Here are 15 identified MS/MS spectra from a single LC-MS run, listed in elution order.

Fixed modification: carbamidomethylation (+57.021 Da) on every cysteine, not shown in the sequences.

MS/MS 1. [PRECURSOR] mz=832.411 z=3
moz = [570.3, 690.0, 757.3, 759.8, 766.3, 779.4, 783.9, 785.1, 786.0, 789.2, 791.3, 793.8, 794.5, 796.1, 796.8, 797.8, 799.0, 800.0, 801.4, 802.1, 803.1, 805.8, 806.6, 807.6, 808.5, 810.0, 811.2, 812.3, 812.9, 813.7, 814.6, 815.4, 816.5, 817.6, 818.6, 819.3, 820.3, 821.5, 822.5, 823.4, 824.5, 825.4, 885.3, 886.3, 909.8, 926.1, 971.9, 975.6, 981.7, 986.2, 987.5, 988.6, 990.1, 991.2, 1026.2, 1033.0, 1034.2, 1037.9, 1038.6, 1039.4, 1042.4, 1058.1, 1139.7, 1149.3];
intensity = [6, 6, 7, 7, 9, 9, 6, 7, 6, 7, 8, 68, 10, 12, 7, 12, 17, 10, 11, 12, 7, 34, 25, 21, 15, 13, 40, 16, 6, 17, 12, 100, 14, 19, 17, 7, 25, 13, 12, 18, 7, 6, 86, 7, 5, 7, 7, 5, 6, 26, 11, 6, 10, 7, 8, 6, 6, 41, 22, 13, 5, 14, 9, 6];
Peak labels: 1139.7 y10+, 570.3 y10++, 796.1 y13++, 1149.3 y19++, 799.0 y20+++, 1037.9 b18++
Call: TPDDSFLEWHKPASVLHNM[Oxidation]VR
Confidence in the match: 90%
Cleavages seen: 5 of 20
Neutral mass: 2494.211 Da
Order taken from the database: D3-E8, W9-K11, P12-N18, M19-R21

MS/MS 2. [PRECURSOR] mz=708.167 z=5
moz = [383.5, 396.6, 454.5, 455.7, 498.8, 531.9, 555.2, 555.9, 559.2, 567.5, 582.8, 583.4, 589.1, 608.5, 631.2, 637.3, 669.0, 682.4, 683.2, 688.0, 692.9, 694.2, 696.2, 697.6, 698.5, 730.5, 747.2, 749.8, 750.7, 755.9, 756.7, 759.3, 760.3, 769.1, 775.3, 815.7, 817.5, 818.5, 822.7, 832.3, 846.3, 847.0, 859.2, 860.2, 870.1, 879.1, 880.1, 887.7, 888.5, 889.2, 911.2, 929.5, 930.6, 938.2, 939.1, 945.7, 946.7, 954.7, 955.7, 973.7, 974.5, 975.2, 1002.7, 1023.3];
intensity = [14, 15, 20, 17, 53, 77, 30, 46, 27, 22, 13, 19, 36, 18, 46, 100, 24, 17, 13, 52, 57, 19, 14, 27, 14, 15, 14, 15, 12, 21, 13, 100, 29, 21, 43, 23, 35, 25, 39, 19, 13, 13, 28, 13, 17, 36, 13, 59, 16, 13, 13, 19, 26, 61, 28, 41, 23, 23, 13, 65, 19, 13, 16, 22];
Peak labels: 730.5 y6+, 817.5 y7+, 930.6 y8+, 608.5 y11++, 859.2 y16++, 887.7 y17++, 938.2 y18++, 973.7 y19++, 1023.3 y20++, 589.1 b5+, 775.3 b6+, 911.2 b16++, 954.7 b17++, 682.4 b11++ or y20+++
Call: NHSHLWKPLLHEVATGSLDEGVDALSYLAHAR
Confidence in the match: 99%
Cleavages seen: 12 of 31
Neutral mass: 3535.799 Da
Order taken from the database: N1-L5, K7-E12, L18-G21, V22-A24, Y27-R32

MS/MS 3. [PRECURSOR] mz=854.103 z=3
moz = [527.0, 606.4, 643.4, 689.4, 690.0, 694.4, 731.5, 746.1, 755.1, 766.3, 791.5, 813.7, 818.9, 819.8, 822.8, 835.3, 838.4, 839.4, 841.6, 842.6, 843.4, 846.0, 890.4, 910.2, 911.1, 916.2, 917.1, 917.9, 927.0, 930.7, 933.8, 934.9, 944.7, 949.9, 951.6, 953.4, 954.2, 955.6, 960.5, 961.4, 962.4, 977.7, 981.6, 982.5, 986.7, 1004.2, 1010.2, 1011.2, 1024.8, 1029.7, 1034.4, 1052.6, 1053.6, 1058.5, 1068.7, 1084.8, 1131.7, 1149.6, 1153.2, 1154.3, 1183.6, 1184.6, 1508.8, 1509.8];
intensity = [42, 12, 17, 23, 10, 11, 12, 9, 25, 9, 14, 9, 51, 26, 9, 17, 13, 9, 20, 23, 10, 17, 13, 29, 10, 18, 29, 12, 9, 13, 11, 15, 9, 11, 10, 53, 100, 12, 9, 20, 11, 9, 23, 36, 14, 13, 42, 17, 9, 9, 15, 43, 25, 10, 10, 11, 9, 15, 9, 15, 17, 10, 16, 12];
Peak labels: 694.4 y6+, 841.6 y7+, 955.6 y8+, 1052.6 y9+, 527.0 y9++, 910.2 y16++, 953.4 y17++, 1010.2 y18++, 1183.6 b11+, 1508.8 b14+, 755.1 b14++, 1084.8 b20++, 606.4 y5-NH3+, 960.5 b18-H2O++, 689.4 y12++ or b13-H2O++, 1053.6 y9+ isotope, 1184.6 b11+ isotope, 1509.8 b14+ isotope
Call: VEAEIISPDKTPDLPNFAETFAR
Confidence in the match: 99%
Cleavages seen: 9 of 22
Neutral mass: 2559.287 Da
Order taken from the database: V1-I5, P8-T11, P12-L14, A18-T20, F21-R23

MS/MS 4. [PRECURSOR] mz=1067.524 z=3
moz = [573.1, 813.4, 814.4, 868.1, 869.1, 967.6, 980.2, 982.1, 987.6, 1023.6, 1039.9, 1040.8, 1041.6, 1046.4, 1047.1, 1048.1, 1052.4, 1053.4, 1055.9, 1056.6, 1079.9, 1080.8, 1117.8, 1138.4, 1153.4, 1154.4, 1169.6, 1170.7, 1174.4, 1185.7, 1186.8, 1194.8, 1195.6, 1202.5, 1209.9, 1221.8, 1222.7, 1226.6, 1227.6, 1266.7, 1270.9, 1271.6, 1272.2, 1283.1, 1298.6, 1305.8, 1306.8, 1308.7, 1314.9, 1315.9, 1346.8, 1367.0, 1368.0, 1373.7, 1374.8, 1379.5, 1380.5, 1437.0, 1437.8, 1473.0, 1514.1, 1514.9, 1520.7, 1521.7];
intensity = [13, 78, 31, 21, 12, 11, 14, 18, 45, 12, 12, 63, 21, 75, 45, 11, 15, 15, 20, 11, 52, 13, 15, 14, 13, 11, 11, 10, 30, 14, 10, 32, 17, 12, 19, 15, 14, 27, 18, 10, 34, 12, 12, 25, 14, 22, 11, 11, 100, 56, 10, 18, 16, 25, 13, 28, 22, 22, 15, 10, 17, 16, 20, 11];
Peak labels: 813.4 y6+, 1169.6 y9+, 1226.6 y10+, 1373.7 y11+, 1520.7 y12+, 980.2 y16++, 1117.8 y18++, 1174.4 y19++, 1209.9 y20++, 1266.7 y21++, 1314.9 y22++, 1379.5 y23++, 1437.0 y24++, 573.1 b5+, 967.6 b9+, 1138.4 b20++, 1194.8 b21++, 1185.7 b21-H2O++, 1298.6 b23-H2O++, 814.4 y6+ isotope, 1170.7 y9+ isotope, 1227.6 y10+ isotope, 1374.8 y11+ isotope, 1521.7 y12+ isotope
Call: CPADEPLAIM[Oxidation]KPEIVFFGENLPEQFHR
Confidence in the match: 98%
Cleavages seen: 14 of 26
Neutral mass: 3199.550 Da
Order taken from the database: C1-A3, M10-K11, P12-V15, E19-N20, P22-R27

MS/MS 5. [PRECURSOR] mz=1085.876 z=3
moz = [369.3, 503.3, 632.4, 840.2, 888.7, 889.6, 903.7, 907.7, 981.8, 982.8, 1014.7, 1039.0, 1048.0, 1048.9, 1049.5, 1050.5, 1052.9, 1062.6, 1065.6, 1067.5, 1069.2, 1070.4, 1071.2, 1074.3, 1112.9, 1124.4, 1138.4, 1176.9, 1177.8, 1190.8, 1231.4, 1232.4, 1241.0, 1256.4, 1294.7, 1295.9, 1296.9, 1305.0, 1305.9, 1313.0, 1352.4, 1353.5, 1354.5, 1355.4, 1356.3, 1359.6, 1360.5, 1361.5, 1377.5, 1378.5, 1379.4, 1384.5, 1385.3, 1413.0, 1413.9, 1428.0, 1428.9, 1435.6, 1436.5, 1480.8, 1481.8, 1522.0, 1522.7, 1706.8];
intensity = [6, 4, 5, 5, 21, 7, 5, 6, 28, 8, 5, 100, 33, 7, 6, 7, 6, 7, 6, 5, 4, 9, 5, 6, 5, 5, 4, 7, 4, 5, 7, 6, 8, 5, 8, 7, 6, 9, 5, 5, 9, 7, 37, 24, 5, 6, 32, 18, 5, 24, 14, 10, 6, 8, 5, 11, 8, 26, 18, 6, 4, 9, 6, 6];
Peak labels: 503.3 y4+, 632.4 y5+, 888.7 y15++, 981.8 y16++, 1176.9 y19++, 1305.0 y21++, 1378.5 y22++, 1428.0 y23++, 1522.0 y25++, 1048.0 y26+++, 1067.5 b9+, 1294.7 b11+, 1480.8 b12+, 1014.7 b17++, 1256.4 b21++, 1413.0 b24++, 1049.5 b9-H2O+, 1050.5 b9-NH3+, 1295.9 b11+ isotope, 1481.8 b12+ isotope
Call: NVGMVFQQYNLWPHLTVQQNLIEAPCR
Confidence in the match: 99%
Cleavages seen: 14 of 26
Neutral mass: 3254.606 Da
Order taken from the database: G3-M4, N10-L11, P13-V17, Q18-L21, P25-R27

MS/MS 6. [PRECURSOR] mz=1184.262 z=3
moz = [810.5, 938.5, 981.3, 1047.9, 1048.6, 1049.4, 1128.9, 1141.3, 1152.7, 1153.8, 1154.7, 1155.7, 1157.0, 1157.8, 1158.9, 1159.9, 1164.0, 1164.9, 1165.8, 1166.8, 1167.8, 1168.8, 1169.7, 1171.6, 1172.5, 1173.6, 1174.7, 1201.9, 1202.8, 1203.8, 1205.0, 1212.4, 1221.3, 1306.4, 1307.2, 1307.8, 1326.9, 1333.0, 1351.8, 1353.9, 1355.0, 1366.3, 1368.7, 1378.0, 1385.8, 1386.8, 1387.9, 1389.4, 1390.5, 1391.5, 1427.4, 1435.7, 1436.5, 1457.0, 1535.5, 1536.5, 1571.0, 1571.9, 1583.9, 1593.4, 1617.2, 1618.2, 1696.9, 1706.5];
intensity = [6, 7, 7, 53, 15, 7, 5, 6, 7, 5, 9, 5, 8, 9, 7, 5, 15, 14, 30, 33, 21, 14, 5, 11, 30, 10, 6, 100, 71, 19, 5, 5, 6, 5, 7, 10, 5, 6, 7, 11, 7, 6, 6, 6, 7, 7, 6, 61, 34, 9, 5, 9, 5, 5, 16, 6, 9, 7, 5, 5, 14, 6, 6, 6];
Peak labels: 810.5 y7+, 938.5 y8+, 1165.8 y10+, 1351.8 y12+, 1378.0 y26++, 1583.9 b16+, 1696.9 b17+, 1157.8 b23++, 1307.2 b26++, 1535.5 b30++, 1617.2 b31++
Call: LANSGQLLTTSQNALALMADGEDANLQSQLYTAK
Confidence in the match: 90%
Cleavages seen: 10 of 33
Neutral mass: 3549.764 Da
Order taken from the database: L1-L8, T9-A16, M18-E22, N25-L26, S28-L30, T32-K34

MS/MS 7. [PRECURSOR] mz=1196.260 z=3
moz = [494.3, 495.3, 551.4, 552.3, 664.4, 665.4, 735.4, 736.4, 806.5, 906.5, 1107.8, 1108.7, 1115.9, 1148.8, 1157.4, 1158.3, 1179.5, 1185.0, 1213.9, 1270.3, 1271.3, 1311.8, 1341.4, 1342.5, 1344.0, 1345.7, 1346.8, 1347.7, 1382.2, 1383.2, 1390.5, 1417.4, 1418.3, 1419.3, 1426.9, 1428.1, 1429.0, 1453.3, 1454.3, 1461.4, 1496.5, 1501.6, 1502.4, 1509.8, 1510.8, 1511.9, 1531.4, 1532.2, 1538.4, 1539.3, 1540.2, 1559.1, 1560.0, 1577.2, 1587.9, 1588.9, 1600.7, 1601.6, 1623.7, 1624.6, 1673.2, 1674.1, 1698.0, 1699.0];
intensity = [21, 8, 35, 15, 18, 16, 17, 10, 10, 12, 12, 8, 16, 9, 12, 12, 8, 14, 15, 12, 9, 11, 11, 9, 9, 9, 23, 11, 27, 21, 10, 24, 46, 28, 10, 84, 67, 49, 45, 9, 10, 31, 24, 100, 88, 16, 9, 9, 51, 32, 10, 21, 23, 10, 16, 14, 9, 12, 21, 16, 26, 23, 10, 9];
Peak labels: 906.5 y7+, 1107.8 y18++, 1157.4 y19++, 1213.9 y20++, 1270.3 y21++, 1344.0 y22++, 1428.1 y24++, 1501.6 y25++, 1559.1 y26++, 1623.7 y27++, 1673.2 y28++, 1115.9 y28+++, 1341.4 b23++, 1698.0 b29-H2O++
Call: IEVEDFPAFILVDDKGNDFFQQIQLTQCTR
Confidence in the match: 90%
Cleavages seen: 11 of 29
Neutral mass: 3585.758 Da
Order taken from the database: I1-E2, P7-A8, D13-I23, Q24-R30

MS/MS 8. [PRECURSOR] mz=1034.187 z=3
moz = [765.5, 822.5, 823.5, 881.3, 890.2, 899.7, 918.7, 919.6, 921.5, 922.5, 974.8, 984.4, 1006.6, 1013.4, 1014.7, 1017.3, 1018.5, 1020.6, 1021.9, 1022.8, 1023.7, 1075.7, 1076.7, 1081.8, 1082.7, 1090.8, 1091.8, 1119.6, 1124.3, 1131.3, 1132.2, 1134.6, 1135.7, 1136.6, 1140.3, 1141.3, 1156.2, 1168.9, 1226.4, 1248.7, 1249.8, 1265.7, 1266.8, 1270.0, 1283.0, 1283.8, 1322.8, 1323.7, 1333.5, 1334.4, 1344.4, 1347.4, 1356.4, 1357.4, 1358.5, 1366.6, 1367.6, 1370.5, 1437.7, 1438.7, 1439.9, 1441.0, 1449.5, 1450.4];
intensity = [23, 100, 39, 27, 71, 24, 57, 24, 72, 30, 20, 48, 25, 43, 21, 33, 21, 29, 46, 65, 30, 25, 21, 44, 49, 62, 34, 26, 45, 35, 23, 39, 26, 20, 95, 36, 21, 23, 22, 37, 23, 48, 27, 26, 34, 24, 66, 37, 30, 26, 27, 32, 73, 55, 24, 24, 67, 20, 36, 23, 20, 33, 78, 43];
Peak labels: 765.5 y7+, 822.5 y8+, 921.5 y9+, 1020.6 y10+, 1134.6 y11+, 1437.7 y14+, 984.4 b18++, 1090.8 b20++, 1140.3 b21++, 1168.9 b22++, 1226.4 b23++, 1283.0 b24++, 1356.4 b25++, 1449.5 b27++, 1006.6 b9-NH3+, 1119.6 b10-NH3+, 890.2 y17++ or b16++, 918.7 y18++ or b17++, 1265.7 y12+ or b11+, 1322.8 b12+ or y13+, 823.5 y8+ isotope, 922.5 y9+ isotope, 1135.7 y11+ isotope, 1438.7 y14+ isotope
Call: QQATRPIEVIEGPLMDGMNVVGDLFGEGK
Confidence in the match: 99%
Cleavages seen: 10 of 28
Neutral mass: 3099.539 Da
Order taken from the database: Q1-M15, D16-M18, G26-E27, G28-K29

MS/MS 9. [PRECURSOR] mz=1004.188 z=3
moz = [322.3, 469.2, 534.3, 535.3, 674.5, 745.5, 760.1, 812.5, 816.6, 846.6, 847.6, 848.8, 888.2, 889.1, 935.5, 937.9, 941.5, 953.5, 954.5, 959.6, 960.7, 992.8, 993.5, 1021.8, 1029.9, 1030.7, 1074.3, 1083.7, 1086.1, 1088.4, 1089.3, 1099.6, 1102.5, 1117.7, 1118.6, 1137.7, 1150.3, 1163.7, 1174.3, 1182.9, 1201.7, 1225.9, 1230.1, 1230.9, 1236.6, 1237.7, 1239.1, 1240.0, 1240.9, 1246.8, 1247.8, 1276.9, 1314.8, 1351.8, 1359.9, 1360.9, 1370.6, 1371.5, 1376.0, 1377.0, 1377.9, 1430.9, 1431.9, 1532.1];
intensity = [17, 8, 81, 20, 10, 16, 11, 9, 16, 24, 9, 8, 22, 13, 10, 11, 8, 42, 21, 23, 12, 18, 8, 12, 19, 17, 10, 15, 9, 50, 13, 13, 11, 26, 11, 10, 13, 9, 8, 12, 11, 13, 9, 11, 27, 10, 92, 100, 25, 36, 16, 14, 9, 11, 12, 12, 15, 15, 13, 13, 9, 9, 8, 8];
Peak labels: 674.5 y6+, 745.5 y7+, 846.6 y8+, 959.6 y9+, 1030.7 y10+, 1117.7 y11+, 1246.8 y12+, 1359.9 y13+, 1430.9 y14+, 1532.1 y15+, 888.2 y17++, 1029.9 y20++, 1086.1 y21++, 1150.3 y22++, 469.2 b4+, 953.5 b9+, 1236.6 b12+, 1225.9 b24++, 941.5 y9-H2O+, 1099.6 y11-H2O+, 322.3 b3-H2O+, 935.5 b9-H2O+, 1074.3 b21-H2O++, 847.6 y8+ isotope, 954.5 b9+ isotope, 960.7 y9+ isotope, 1118.6 y11+ isotope, 1237.7 b12+ isotope, 1247.8 y12+ isotope, 1360.9 y13+ isotope, 1431.9 y14+ isotope
Call: [Gln->pyro-Glu]-QVEEAGDKLPADDKTAIESALTALETALK
Confidence in the match: 99%
Cleavages seen: 16 of 28
Neutral mass: 3009.542 Da
Order taken from the database: Q1-E4, A5-D7, P10-D12, D13-K14, E25-K29

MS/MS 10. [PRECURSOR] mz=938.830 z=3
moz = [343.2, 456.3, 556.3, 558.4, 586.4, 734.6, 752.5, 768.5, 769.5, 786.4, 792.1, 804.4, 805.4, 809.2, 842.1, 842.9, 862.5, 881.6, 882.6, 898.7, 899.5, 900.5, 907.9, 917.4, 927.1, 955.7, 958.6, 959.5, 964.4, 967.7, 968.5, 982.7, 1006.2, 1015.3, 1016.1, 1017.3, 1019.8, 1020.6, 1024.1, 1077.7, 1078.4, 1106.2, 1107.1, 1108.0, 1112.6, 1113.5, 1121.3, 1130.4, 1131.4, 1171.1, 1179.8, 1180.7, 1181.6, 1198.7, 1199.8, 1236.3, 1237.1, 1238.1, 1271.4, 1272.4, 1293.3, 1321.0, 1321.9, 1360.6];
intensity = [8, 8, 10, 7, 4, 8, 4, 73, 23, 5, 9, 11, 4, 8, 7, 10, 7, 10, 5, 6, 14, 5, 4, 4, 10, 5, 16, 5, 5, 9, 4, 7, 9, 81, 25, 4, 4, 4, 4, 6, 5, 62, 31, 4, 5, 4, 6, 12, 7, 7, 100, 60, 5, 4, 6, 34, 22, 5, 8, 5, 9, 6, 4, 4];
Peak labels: 558.4 y5+, 768.5 y7+, 881.6 y8+, 982.7 y9+, 1198.7 y11+, 1006.2 y18++, 1130.4 y20++, 1179.8 y21++, 556.3 b6+, 804.4 b8+, 964.4 b9+, 752.5 b14++, 967.7 b18++, 1024.1 b19++, 1271.4 b24++, 786.4 b8-H2O+, 958.6 b18-H2O++, 1015.3 b19-H2O++, 769.5 y7+ isotope, 805.4 b8+ isotope, 882.6 y8+ isotope
Call: AAQEGVTFCPLSELLSETLPLGQVVR
Confidence in the match: 90%
Cleavages seen: 11 of 25
Neutral mass: 2813.468 Da
Order taken from the database: A1-G5, T7-F8, P10-L14, S16-E17, P20-L21, G22-V24, V25-R26

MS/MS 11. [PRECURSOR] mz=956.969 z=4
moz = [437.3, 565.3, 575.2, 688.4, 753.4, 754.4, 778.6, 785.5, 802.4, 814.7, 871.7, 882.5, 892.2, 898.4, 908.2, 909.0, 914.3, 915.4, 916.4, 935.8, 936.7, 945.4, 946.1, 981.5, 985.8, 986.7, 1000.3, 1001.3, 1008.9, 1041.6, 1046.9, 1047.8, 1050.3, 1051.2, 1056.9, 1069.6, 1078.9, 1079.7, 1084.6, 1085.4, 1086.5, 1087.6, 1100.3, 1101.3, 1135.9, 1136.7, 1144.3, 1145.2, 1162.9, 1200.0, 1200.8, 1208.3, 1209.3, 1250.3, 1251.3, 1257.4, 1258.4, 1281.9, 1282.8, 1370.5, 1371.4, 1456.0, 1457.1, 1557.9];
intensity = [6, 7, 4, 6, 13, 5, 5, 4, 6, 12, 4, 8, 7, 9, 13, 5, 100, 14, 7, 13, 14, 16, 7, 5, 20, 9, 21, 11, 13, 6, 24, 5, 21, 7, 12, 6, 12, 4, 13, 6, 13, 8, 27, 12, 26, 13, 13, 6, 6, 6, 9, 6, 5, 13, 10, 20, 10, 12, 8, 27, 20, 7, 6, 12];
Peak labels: 1084.6 y9+, 814.7 y14++, 935.8 y16++, 1000.3 y17++, 1056.9 y18++, 1100.3 y19++, 1135.9 y20++, 1200.0 y21++, 1257.4 y22++, 1370.5 y24++, 1456.0 y26++, 1008.9 y27+++, 1046.9 y28+++, 575.2 b5+, 688.4 b6+, 802.4 b7+, 1086.5 b10+, 914.3 b17++, 898.4 b8-NH3+, 1069.6 b10-NH3+, 1087.6 b10+ isotope
Call: CDGEIINIGNPENEASIEELGEMLLASFEKHPLR
Confidence in the match: 90%
Cleavages seen: 14 of 33
Neutral mass: 3823.847 Da
Order taken from the database: C1-I5, G9-N10, P11-E12, E19-L20, G21-L25, A26-R34

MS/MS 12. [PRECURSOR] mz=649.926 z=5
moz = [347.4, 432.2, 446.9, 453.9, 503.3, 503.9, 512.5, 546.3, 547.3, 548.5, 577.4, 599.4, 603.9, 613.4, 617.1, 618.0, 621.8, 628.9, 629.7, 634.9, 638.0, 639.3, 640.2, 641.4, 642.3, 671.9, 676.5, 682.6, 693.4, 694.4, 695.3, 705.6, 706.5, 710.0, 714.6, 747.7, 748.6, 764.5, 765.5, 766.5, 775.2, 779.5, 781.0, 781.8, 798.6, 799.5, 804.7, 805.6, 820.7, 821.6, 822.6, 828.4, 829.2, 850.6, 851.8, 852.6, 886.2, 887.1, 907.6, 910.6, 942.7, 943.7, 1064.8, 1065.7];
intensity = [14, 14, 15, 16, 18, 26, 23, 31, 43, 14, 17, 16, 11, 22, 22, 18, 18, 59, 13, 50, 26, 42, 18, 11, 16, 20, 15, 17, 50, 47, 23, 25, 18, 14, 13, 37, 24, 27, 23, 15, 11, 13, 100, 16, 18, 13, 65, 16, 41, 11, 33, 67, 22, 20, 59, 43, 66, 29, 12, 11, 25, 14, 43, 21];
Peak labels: 432.2 y4+, 546.3 y5+, 693.4 y6+, 764.5 y7+, 453.9 y9++, 613.4 b5+, 910.6 b8+, 512.5 b9++, 820.7 b14++, 886.2 b15++, 942.7 b16++, 628.9 b16+++, 1064.8 b18++, 781.0 b20+++, 828.4 b22+++, 779.5 b7-H2O+ or y21+++
Call: RVEIDPSLLEDDKEMLEDLVAAAFNDAAR
Confidence in the match: 99%
Cleavages seen: 12 of 28
Neutral mass: 3244.594 Da
Order taken from the database: R1-D5, P6-L8, E10-E14, E17-D18, L19-V20, D26-R29

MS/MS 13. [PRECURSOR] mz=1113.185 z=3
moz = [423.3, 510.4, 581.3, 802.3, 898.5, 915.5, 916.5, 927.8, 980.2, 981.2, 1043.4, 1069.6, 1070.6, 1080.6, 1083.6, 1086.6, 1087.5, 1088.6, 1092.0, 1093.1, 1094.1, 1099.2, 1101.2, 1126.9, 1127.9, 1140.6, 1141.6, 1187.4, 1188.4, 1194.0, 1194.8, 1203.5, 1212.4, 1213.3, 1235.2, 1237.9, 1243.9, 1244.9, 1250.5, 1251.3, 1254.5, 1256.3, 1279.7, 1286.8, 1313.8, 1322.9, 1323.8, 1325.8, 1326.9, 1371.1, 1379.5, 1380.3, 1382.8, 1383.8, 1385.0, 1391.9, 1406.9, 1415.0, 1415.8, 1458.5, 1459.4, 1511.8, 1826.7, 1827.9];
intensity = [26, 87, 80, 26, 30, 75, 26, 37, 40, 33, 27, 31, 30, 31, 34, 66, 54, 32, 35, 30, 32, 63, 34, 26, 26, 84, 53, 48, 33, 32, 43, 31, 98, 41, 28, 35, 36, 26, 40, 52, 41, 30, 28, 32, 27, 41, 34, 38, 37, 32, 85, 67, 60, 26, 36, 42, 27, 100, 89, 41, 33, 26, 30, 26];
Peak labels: 423.3 y3+, 510.4 y4+, 581.3 y5+, 1083.6 y9+, 1140.6 y10+, 1382.8 y12+, 1511.8 y13+, 1126.9 y20++, 1212.4 y22++, 1325.8 y24++, 802.3 b7+, 915.5 b8+, 1086.6 b10+, 1826.7 b17+, 1043.4 b19++, 1322.9 b24++, 1379.5 b25++, 1415.0 b26++, 1458.5 b27++, 898.5 b8-NH3+, 1313.8 b24-H2O++, 916.5 b8+ isotope, 1087.5 b10+ isotope, 1141.6 y10+ isotope, 1383.8 y12+ isotope, 1827.9 b17+ isotope
Call: CDGEIINIGNPENEASIEELGEM[Oxidation]LLASFEK
Confidence in the match: 90%
Cleavages seen: 13 of 29
Neutral mass: 3336.533 Da
Order taken from the database: C1-I6, G9-N10, P11-I17, E22-L24, F28-K30

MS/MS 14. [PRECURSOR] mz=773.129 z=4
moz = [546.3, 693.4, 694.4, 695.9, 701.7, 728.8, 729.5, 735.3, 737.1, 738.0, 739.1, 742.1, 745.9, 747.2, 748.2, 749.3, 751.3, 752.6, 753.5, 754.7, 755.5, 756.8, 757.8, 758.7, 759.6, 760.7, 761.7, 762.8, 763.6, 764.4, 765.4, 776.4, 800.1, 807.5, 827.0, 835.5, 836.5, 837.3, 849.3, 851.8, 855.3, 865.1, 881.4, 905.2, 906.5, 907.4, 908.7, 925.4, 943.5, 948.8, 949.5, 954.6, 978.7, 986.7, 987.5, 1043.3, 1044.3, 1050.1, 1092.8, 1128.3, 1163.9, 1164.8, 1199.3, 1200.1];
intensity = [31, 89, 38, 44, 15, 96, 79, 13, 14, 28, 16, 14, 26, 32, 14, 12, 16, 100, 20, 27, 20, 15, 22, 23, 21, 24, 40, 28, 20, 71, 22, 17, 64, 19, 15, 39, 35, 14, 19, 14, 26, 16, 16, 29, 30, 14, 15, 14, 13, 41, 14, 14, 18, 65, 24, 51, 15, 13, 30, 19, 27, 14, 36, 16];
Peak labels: 546.3 y5+, 693.4 y6+, 764.4 y7+, 835.5 y8+, 906.5 y9+, 986.7 b17++, 1043.3 b18++, 1092.8 b19++, 1128.3 b20++, 1199.3 b22++, 694.4 y6+ isotope, 765.4 y7+ isotope, 907.4 y9+ isotope
Call: VEIDPSLLEDDKEMLEDLVAAAFNDAAR
Confidence in the match: 90%
Cleavages seen: 7 of 27
Neutral mass: 3088.487 Da
Order taken from the database: V1-D17, N24-R28

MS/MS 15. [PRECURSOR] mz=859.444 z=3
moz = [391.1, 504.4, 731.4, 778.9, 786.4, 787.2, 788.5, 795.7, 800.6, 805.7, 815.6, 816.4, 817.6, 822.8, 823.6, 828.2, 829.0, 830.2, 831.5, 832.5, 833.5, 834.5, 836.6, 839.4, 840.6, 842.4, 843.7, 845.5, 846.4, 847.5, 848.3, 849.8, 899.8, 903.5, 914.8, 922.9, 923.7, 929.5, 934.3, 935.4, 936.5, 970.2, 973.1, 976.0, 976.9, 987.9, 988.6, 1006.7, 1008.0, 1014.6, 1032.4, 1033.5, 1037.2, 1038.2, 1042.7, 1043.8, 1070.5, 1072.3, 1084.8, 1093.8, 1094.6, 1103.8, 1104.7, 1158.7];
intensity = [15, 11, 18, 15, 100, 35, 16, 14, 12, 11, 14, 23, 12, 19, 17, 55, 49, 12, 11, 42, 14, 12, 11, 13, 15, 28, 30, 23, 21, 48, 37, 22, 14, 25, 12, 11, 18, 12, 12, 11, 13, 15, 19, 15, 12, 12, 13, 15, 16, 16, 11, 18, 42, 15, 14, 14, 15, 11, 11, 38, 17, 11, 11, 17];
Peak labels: 391.1 y3+, 504.4 y4+, 731.4 y6+, 832.5 y7+, 903.5 y8+, 988.6 b8+, 1158.7 b10+, 923.7 b17++, 1037.2 b19++, 1093.8 b20++, 833.5 y7+ isotope
Call: TLEECLLEGLSDLTVATNLIESR
Confidence in the match: 90%
Cleavages seen: 7 of 22
Neutral mass: 2575.310 Da
Order taken from the database: T1-E8, G9-L10, S11-V15, N18-L19, E21-R23

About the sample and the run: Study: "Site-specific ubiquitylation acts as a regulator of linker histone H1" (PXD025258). The study makes linker histone H1.2 carrying ubiquitin at defined lysines (K17, K64, K206) by click chemistry. It maps the ubiquitin-dependent interactome in HEK 293T lysate by affinity purification-MS and checks the products by intact-mass and peptide MS. The one deposited run is an intact-mass measurement on a micrOTOF II. Recombinant proteins (Plk-containing H1.2, Aha-ubiquitin or their click conjugates) analysed intact on an Agilent 1200 HPLC coupled to a Bruker micrOTOF II; spectra recalibrated and deconvoluted in Compass DataAnalysis. The sample: method: intact protein mass, micrOTOF II ESI-TOF. Enzyme used for proteolysis: trypsin. The fragments were produced by CID. The fragment scans are low resolution (about ±0.5 m/z).